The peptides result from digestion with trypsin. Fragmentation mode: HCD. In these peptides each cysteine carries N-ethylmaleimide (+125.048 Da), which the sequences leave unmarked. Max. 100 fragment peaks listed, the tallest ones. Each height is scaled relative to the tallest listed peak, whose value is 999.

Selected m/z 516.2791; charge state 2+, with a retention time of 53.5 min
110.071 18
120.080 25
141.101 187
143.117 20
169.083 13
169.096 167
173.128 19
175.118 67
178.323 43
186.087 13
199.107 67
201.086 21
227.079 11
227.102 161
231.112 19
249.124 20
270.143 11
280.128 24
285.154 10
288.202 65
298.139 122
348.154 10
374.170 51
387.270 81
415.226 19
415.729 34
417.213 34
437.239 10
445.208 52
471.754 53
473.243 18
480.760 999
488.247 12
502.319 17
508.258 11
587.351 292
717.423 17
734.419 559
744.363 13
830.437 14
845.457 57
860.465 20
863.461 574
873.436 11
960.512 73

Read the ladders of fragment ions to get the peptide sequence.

From precursor m/z 516.2791 and charge 2+, the neutral mass comes to 1030.544 Da.

Stepping through the y ions from the C-terminus, beginning from water plus a proton (19.018):
y1 175.118: +156.100 = R
y2 288.202: +113.084 = L/I
y3 387.270: +99.068 = V
y5 587.351: +200.081 = a gap consistent with A + E
y6 734.419: +147.068 = F
y7 863.461: +129.042 = E
y8 960.512: +97.051 = P
Going from the last y ion to the whole peptide (MH+): 71.04 = A

b ladder, read from the N-terminal end, beginning with a proton (1.007):
b2 169.096: +168.089 = a gap consistent with A + P
b3 298.139: +129.043 = E
b4 445.208: +147.069 = F

The steps fix APEF[gap 200.081]VLR, where a mass stands for residues that they leave open. Any L could be I.

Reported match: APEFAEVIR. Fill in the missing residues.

Gap 200.081 -> AE (200.080)
Total: 1030.545 Da calculated, 1030.544 Da from the precursor.

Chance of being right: 99%
Matched peaks:
120.080: imm. F
141.101: a2
169.096: b2
175.118: y1
199.107: PE-28 internal
201.086: AE internal
227.102: PE internal
270.143: a3
280.128: b3-18
288.202: y2
298.139: b3
348.154: EFA internal
374.170: PEF internal
387.270: y3
417.213: a4
445.208: b4
471.754: y8-18(2+)
480.760: y8(2+)
587.351: y5
734.419: y6
845.457: y7-18
863.461: y7
960.512: y8